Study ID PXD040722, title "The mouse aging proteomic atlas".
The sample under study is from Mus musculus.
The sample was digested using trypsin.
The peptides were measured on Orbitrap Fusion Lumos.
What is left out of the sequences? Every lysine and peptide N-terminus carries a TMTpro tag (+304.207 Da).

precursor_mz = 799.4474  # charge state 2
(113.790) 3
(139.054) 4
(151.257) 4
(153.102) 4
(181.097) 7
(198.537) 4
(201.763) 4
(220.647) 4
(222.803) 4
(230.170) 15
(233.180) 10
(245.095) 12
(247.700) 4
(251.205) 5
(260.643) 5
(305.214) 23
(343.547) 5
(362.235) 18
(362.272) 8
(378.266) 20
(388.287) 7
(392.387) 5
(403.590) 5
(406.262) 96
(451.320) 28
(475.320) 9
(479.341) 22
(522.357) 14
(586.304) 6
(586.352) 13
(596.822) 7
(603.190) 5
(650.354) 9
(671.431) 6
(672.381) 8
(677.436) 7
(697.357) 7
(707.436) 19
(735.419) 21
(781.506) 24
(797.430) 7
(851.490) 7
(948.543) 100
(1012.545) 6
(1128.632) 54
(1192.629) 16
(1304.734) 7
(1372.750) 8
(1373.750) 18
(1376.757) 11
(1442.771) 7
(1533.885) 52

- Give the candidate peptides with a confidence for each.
  TPM[Oxidation]PGSGQAK (very strong, 99%)

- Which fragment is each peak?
  948.543: y7, 406.262: b1, 1128.632: y9-CH4SO, 451.320: y1, 305.214: whole tag, 378.266: a1, 707.436: y4, 1192.629: y9, 522.357: y2, 586.352: b3-CH4SO, 245.095: PM[Oxidation] internal, 475.320: a2, 650.354: b3, 851.490: y6, 596.822: y9^2, 1012.545: b8-CH4SO

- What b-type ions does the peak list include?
  b1 and b3.

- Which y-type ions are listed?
  y1, y2, y4, y6, y7 and y9.

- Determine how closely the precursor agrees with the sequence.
  By calculation the m/z is 799.4468, which means an error of +0.7 ppm.

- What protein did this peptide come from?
  Nuclear distribution protein nudE homolog 1 (Nde1, Q9CZA6), residues 191 to 200.